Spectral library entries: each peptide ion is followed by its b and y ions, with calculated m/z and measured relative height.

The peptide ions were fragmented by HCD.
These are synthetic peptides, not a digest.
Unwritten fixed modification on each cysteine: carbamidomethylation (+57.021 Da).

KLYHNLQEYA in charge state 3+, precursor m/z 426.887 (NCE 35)
productMz=385.2214 | height=100 | annotation=b6++
productMz=449.2507 | height=88 | annotation=b7++
productMz=328.6794 | height=81 | annotation=b5++
productMz=513.7720 | height=39 | annotation=b8++
productMz=253.1183 | height=38 | annotation=y2
productMz=769.4355 | height=34 | annotation=b6
productMz=542.3085 | height=29 | annotation=b4
productMz=656.3515 | height=27 | annotation=b5
productMz=897.4941 | height=15 | annotation=b7
productMz=242.1863 | height=11 | annotation=b2
productMz=1026.5367 | height=11 | annotation=b8
productMz=405.2496 | height=9 | annotation=b3
productMz=271.6579 | height=8 | annotation=b4++
productMz=623.3035 | height=4 | annotation=y5

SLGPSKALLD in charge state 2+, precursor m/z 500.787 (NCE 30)
productMz=800.4512 | height=100 | annotation=y8
productMz=201.1234 | height=59 | annotation=b2
productMz=754.4457 | height=42 | annotation=b8
productMz=372.2185 | height=38 | annotation=y7++
productMz=743.4298 | height=26 | annotation=y7
productMz=134.0448 | height=24 | annotation=y1
productMz=247.1288 | height=21 | annotation=y2
productMz=400.7292 | height=16 | annotation=y8++
productMz=258.1448 | height=15 | annotation=b3
productMz=646.3770 | height=12 | annotation=y6
productMz=641.3617 | height=10 | annotation=b7
productMz=867.5298 | height=7 | annotation=b9
productMz=559.3450 | height=6 | annotation=y5
productMz=570.3246 | height=6 | annotation=b6

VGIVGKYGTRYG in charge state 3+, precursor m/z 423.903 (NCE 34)
productMz=716.3362 | height=100 | annotation=y6
productMz=553.2729 | height=57 | annotation=y5
productMz=901.4526 | height=57 | annotation=y8
productMz=451.2299 | height=31 | annotation=y8++
productMz=500.7642 | height=29 | annotation=y9++
productMz=585.8170 | height=23 | annotation=y11++
productMz=1000.5211 | height=17 | annotation=y9
productMz=422.7192 | height=15 | annotation=y7++
productMz=157.0972 | height=13 | annotation=b2
productMz=844.4312 | height=11 | annotation=y7
productMz=270.1812 | height=10 | annotation=b3
productMz=496.2514 | height=6 | annotation=y4
productMz=557.3062 | height=4 | annotation=y10++
productMz=395.2037 | height=3 | annotation=y3
productMz=239.1026 | height=2 | annotation=y2

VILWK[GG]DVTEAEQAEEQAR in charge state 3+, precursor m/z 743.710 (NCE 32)
productMz=703.3369 | height=100 | annotation=y6
productMz=213.1598 | height=98 | annotation=b2
productMz=632.2998 | height=66 | annotation=y5
productMz=831.3955 | height=60 | annotation=y7
productMz=503.2572 | height=46 | annotation=y4
productMz=1031.4752 | height=41 | annotation=y9
productMz=960.4381 | height=38 | annotation=y8
productMz=1261.5656 | height=33 | annotation=y11
productMz=1475.6609 | height=26 | annotation=y13
productMz=374.2146 | height=25 | annotation=y3
productMz=175.1190 | height=21 | annotation=y1
productMz=326.2438 | height=21 | annotation=b3
productMz=1160.5178 | height=21 | annotation=y10
productMz=246.1561 | height=16 | annotation=y2
productMz=859.4030 | height=11 | annotation=y14++
productMz=1360.6339 | height=9 | annotation=y12
productMz=512.3231 | height=7 | annotation=b4
productMz=952.4427 | height=7 | annotation=y15++
productMz=869.4880 | height=5 | annotation=b6
productMz=516.2413 | height=4 | annotation=y9++
productMz=754.4610 | height=4 | annotation=b5
productMz=928.4573 | height=3 | annotation=b15++
productMz=1717.7987 | height=3 | annotation=y14
productMz=1269.6837 | height=2 | annotation=b10

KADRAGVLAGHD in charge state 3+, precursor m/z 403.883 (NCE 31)
productMz=541.2729 | height=100 | annotation=y11++
productMz=271.1037 | height=30 | annotation=y2
productMz=399.1623 | height=20 | annotation=y4
productMz=505.7543 | height=20 | annotation=y10++
productMz=328.1252 | height=18 | annotation=y3
productMz=448.2408 | height=13 | annotation=y9++
productMz=512.2463 | height=11 | annotation=y5
productMz=470.2722 | height=7 | annotation=b10++
productMz=349.7008 | height=5 | annotation=b7++
productMz=406.2429 | height=5 | annotation=b8++
productMz=698.3944 | height=4 | annotation=b7
productMz=134.0448 | height=3 | annotation=y1
productMz=256.6268 | height=3 | annotation=y5++
productMz=599.3260 | height=3 | annotation=b6
productMz=441.7614 | height=2 | annotation=b9++
productMz=668.3362 | height=2 | annotation=y7
productMz=739.3734 | height=2 | annotation=y8

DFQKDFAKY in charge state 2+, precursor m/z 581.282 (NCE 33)
productMz=310.1761 | height=100 | annotation=y2
productMz=771.4036 | height=93 | annotation=y6
productMz=852.3887 | height=82 | annotation=b7
productMz=263.1026 | height=79 | annotation=b2
productMz=634.2831 | height=79 | annotation=b5
productMz=182.0812 | height=71 | annotation=y1
productMz=781.3515 | height=50 | annotation=b6
productMz=899.4622 | height=43 | annotation=y7
productMz=523.7689 | height=39 | annotation=y8++
productMz=643.3086 | height=39 | annotation=y5
productMz=528.2817 | height=32 | annotation=y4
productMz=519.2562 | height=29 | annotation=b4
productMz=381.2133 | height=25 | annotation=y3
productMz=450.2347 | height=14 | annotation=y7++
productMz=490.7455 | height=7 | annotation=b8++
productMz=980.4836 | height=7 | annotation=b8

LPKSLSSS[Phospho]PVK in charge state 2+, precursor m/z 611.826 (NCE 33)
productMz=555.2838 | height=100 | annotation=y10++
productMz=884.4125 | height=98 | annotation=y8
productMz=147.1128 | height=47 | annotation=y1
productMz=343.2340 | height=47 | annotation=y3
productMz=1012.5074 | height=38 | annotation=y9
productMz=211.1441 | height=29 | annotation=b2
productMz=684.2964 | height=23 | annotation=y6
productMz=339.2391 | height=20 | annotation=b3
productMz=797.3804 | height=20 | annotation=y7
productMz=426.2711 | height=15 | annotation=b4
productMz=1109.5602 | height=12 | annotation=y10
productMz=539.3552 | height=8 | annotation=b5
productMz=597.2643 | height=6 | annotation=y5
productMz=246.1812 | height=5 | annotation=y2
productMz=626.3872 | height=5 | annotation=b6
productMz=880.4176 | height=5 | annotation=b8
productMz=357.2133 | height=3 | annotation=b7++
productMz=510.2323 | height=3 | annotation=y4
productMz=713.4192 | height=3 | annotation=b7